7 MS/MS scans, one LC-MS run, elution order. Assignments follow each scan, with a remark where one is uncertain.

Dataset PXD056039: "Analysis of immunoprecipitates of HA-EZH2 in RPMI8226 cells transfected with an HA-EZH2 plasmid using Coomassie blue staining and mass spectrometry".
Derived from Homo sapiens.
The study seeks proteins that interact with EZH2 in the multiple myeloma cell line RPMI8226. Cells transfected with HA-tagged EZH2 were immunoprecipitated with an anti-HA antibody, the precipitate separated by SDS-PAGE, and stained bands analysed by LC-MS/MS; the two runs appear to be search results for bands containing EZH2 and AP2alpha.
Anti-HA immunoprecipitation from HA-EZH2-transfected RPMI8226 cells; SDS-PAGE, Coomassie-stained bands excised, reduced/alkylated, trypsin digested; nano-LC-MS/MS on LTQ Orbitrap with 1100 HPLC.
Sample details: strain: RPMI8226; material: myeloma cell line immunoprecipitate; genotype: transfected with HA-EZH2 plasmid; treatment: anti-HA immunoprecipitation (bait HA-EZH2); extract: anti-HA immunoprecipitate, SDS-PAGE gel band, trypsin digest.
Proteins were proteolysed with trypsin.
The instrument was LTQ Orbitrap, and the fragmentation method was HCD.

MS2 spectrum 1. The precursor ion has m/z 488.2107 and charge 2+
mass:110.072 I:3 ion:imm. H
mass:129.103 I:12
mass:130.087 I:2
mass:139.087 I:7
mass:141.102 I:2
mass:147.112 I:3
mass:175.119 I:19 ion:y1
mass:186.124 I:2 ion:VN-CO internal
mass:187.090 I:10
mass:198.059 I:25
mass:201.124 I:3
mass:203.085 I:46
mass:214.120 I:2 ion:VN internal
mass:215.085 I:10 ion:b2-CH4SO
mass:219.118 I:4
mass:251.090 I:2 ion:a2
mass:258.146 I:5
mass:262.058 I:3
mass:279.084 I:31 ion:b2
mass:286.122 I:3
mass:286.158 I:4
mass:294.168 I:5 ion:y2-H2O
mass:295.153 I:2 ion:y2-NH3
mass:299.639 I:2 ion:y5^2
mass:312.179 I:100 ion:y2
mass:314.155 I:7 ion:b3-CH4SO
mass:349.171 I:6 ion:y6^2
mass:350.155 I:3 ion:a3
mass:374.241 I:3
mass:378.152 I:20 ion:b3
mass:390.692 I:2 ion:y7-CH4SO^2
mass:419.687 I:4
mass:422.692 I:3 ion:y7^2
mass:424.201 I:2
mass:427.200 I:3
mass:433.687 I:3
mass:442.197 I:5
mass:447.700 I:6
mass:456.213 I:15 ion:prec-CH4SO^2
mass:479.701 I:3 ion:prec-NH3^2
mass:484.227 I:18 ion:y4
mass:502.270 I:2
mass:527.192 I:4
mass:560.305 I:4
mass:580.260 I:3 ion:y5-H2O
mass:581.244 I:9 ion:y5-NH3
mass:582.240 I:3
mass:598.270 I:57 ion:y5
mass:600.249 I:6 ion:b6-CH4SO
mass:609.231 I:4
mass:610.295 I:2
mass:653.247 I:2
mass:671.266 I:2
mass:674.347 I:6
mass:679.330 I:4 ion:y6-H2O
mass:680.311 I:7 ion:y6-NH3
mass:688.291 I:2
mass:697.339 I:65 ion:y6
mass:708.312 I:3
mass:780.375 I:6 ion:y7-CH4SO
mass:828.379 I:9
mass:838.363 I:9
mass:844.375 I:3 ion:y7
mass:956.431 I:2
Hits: {"MM[Oxidation]VNGDHR": "90%", "M[Oxidation]MVNGDHR": "10%"}
The peaks do not settle the modification site.

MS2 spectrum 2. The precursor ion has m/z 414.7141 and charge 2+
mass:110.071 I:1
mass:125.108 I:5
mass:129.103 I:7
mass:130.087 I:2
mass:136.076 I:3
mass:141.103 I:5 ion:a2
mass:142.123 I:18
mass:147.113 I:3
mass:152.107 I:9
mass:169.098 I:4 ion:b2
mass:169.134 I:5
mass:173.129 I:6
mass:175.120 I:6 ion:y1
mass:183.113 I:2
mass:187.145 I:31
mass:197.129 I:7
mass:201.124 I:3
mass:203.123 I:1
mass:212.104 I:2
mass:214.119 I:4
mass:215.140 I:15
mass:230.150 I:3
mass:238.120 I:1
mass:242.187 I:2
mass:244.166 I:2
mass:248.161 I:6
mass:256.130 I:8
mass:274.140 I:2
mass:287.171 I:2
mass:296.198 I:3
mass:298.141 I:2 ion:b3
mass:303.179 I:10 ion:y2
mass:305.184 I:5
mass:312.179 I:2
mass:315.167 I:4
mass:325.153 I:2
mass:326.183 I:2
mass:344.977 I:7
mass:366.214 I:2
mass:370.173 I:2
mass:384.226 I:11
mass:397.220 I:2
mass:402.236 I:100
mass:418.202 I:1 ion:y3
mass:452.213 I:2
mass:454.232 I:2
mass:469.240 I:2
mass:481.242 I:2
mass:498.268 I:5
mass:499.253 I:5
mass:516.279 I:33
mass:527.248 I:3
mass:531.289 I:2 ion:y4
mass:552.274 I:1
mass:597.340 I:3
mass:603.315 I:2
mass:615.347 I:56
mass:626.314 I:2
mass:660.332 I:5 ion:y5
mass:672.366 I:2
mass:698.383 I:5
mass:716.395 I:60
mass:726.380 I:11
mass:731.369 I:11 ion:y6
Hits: {"PAEIDQR": "80%"}

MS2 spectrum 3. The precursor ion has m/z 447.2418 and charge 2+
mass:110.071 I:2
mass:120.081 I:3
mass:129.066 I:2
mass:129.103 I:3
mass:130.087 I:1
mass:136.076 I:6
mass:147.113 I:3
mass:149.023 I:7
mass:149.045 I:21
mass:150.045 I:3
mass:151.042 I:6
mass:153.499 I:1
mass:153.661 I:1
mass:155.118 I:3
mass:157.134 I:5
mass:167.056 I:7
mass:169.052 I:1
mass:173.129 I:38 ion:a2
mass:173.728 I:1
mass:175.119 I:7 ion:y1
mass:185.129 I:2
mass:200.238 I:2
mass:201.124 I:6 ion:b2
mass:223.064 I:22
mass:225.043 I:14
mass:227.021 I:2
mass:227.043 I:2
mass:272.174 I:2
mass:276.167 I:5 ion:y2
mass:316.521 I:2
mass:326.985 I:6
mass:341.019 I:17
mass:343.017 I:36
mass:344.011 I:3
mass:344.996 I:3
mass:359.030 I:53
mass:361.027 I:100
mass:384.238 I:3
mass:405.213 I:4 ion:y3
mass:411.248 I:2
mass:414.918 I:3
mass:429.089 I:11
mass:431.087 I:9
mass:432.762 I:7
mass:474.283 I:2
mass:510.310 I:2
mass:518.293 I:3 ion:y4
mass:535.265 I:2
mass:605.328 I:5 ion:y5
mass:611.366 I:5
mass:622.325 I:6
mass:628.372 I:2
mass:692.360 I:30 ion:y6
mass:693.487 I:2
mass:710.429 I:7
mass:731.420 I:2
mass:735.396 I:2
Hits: {"SLSSLETR as its M+1 isotope": "85%"}

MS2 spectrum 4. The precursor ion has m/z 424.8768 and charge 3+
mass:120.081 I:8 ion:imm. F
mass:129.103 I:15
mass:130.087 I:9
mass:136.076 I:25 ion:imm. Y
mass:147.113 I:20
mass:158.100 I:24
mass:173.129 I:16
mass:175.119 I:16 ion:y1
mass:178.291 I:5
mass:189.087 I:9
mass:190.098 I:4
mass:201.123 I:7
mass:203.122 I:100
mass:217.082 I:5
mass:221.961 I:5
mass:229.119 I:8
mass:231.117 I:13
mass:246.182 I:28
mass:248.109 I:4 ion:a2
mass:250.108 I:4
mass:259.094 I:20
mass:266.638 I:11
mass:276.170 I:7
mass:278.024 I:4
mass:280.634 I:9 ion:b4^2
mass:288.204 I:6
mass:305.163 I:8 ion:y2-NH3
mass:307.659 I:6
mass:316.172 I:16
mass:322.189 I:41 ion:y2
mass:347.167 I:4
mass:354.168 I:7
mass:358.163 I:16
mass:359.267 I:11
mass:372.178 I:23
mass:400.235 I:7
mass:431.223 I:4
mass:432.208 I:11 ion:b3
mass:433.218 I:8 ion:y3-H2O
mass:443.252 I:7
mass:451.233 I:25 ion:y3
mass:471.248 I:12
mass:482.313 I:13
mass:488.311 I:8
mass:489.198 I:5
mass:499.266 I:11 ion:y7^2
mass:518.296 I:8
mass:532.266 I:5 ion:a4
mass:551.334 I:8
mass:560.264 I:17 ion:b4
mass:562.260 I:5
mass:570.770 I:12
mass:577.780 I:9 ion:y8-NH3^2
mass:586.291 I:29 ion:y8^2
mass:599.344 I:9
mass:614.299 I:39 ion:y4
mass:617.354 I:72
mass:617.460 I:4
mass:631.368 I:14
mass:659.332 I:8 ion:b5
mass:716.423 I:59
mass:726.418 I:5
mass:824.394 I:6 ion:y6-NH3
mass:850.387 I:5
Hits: {"TC[Propionamide]RQVYEFR": "90%"}

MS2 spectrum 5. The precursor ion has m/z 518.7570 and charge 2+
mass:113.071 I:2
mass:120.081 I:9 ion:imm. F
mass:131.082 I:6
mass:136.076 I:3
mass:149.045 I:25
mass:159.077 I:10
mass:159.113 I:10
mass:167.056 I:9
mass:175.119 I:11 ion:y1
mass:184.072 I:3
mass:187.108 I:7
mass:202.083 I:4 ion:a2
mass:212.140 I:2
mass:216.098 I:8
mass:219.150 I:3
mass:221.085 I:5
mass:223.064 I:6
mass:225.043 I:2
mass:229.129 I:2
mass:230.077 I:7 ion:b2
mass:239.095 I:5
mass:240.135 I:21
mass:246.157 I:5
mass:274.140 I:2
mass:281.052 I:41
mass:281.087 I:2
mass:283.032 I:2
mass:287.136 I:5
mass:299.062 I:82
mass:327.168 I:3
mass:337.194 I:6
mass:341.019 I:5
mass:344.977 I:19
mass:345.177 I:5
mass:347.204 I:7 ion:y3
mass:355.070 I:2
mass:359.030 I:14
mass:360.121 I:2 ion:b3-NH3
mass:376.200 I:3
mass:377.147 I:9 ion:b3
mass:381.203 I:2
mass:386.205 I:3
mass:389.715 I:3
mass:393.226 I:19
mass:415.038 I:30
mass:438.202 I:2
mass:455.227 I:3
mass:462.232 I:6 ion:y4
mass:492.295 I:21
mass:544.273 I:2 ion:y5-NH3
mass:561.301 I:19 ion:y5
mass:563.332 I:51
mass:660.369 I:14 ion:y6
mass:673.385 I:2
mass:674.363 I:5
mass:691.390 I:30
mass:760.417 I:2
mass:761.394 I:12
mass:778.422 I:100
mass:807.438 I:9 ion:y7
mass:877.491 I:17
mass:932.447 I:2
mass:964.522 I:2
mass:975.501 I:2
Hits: {"NDFVVDATR": "90%"}

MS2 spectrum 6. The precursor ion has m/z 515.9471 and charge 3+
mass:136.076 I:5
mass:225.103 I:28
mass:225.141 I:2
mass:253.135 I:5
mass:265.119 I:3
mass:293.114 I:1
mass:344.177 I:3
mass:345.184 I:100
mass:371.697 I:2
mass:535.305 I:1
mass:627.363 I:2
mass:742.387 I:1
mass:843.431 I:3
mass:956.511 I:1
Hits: unknown

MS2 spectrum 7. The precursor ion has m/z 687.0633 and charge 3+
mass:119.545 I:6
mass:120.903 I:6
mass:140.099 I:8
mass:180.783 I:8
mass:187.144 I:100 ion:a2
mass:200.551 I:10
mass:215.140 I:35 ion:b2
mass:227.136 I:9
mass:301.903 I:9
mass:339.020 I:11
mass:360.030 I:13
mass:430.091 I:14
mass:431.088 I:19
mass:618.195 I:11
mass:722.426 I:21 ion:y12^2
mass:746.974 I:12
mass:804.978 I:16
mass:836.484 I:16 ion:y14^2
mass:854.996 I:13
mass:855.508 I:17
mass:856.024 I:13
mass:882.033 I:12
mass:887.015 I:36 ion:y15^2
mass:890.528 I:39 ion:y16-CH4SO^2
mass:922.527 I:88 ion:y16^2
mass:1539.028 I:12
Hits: {"TLATDILM[Oxidation]GVLKEVVRQR as its M+1 isotope": "60%"}